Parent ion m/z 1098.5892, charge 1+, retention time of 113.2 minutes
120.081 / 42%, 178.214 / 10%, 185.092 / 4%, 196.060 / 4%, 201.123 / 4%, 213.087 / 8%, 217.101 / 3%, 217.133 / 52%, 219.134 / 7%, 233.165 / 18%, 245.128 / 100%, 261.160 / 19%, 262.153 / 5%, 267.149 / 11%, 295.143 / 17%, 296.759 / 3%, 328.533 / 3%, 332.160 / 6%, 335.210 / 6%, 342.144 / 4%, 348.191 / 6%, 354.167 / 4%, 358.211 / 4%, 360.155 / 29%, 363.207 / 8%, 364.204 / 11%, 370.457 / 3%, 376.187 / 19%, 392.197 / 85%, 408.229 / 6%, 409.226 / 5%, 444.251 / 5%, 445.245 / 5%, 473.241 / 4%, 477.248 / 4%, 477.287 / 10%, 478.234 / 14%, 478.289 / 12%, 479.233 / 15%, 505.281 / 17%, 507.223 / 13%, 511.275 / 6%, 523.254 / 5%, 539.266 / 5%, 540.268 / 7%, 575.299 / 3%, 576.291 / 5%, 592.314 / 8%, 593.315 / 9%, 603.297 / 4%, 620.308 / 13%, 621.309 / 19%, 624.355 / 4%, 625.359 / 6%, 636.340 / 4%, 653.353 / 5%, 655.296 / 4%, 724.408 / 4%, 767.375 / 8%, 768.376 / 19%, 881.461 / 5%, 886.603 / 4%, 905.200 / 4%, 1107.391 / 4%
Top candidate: FLDPFFLSI (very strong)
Monoisotopic mass: 1097.5797 Da | Precursor error: +2.0 ppm | Matched intensity: 20% | Protein match: Cytochrome P450 3A4 (CYP3A4, P08684) | Protein's organism: Homo sapiens | Measured neutral mass: 1097.582 Da | Residues the ladder does not order: F1-L2, S8-I9
Matched peaks:
120.081 / 42% <immonium F>, 178.214 / 10% <n/a>, 185.092 / 4% <n/a>, 196.060 / 4% <n/a>, 201.123 / 4% <y2-H2O>, 213.087 / 8% <n/a>, 217.101 / 3% <n/a>, 217.133 / 52% <n/a>, 219.134 / 7% <y2>, 233.165 / 18% <a2>, 245.128 / 100% <n/a>, 261.160 / 19% <b2>, 262.153 / 5% <n/a>, 267.149 / 11% <n/a>, 295.143 / 17% <n/a>, 296.759 / 3% <n/a>, 328.533 / 3% <n/a>, 332.160 / 6% <n/a>, 335.210 / 6% <n/a>, 342.144 / 4% <n/a>, 348.191 / 6% <a3>, 354.167 / 4% <n/a>, 358.211 / 4% <n/a>, 360.155 / 29% <n/a>, 363.207 / 8% <n/a>, 364.204 / 11% <n/a>, 370.457 / 3% <n/a>, 376.187 / 19% <b3>, 392.197 / 85% <n/a>, 408.229 / 6% <n/a>, 409.226 / 5% <n/a>, 444.251 / 5% <n/a>, 445.245 / 5% <a4>, 473.241 / 4% <b4>, 477.248 / 4% <n/a>, 477.287 / 10% <n/a>, 478.234 / 14% <n/a>, 478.289 / 12% <n/a>, 479.233 / 15% <n/a>, 505.281 / 17% <n/a>, 507.223 / 13% <n/a>, 511.275 / 6% <n/a>, 523.254 / 5% <n/a>, 539.266 / 5% <n/a>, 540.268 / 7% <n/a>, 575.299 / 3% <n/a>, 576.291 / 5% <n/a>, 592.314 / 8% <a5>, 593.315 / 9% <n/a>, 603.297 / 4% <n/a>, 620.308 / 13% <b5>, 621.309 / 19% <n/a>, 624.355 / 4% <n/a>, 625.359 / 6% <n/a>, 636.340 / 4% <n/a>, 653.353 / 5% <n/a>, 655.296 / 4% <n/a>, 724.408 / 4% <n/a>, 767.375 / 8% <b6>, 768.376 / 19% <n/a>, 881.461 / 5% <n/a>, 886.603 / 4% <n/a>, 905.200 / 4% <n/a>, 1107.391 / 4% <n/a>

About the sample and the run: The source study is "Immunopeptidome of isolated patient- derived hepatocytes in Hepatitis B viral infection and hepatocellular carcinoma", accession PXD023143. The origin of the sample is Homo sapiens. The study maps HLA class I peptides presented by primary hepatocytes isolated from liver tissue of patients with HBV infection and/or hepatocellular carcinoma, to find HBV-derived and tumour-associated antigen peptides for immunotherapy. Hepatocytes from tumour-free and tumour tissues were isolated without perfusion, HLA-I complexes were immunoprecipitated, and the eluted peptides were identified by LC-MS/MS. The sample: extract: HLA-I bound peptides (immunoprecipitation). Note that the peptides were measured with no protease digestion. MS/MS on Orbitrap Fusion Lumos, fragmentation by HCD.